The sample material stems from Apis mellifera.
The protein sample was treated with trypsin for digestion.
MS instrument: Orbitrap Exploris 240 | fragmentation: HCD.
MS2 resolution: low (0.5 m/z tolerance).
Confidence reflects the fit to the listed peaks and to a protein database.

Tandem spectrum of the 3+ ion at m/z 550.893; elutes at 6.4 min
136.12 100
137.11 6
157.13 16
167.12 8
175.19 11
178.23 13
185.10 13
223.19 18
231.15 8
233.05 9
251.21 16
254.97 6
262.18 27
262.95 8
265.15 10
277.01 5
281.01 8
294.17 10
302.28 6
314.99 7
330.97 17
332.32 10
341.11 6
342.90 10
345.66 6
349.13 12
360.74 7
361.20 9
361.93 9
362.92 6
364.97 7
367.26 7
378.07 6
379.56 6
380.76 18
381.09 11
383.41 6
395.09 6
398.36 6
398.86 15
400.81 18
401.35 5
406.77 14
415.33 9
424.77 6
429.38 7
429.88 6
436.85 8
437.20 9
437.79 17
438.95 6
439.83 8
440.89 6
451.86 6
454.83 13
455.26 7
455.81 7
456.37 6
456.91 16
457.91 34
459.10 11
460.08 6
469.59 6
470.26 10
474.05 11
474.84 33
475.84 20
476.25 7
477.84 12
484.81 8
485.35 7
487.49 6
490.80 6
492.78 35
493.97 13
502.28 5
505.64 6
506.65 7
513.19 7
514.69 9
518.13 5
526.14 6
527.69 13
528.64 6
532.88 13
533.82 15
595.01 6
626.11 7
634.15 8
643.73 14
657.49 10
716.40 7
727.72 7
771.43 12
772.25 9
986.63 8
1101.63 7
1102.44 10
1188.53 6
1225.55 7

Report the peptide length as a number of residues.
14 residues long.

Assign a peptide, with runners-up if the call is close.
YSDPSDTNNEHESR
Match probability: 0.99

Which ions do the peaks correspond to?
m/z 136.12: immonium Y
m/z 157.13: y1-H2O
m/z 175.19: y1
m/z 223.19: a2
m/z 233.05: b2-H2O
m/z 251.21: b2
m/z 262.18: y2
m/z 595.01: y10(2+)
m/z 643.73: y11(2+)
m/z 657.49: y5
m/z 771.43: y6
m/z 986.63: y8
m/z 1101.63: y9
m/z 1188.53: y10

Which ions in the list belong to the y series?
y1, y2, y5, y6, y8, y9, y10 and y11.

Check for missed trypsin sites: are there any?
Zero missed sites.

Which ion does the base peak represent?
Peak at m/z 136.12, assigned immonium Y: the immonium ion of tyrosine.

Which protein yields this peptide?
Ubiquitin carboxyl-terminal hydrolase (552324, A0A7M7R8P2), residues 381 to 394.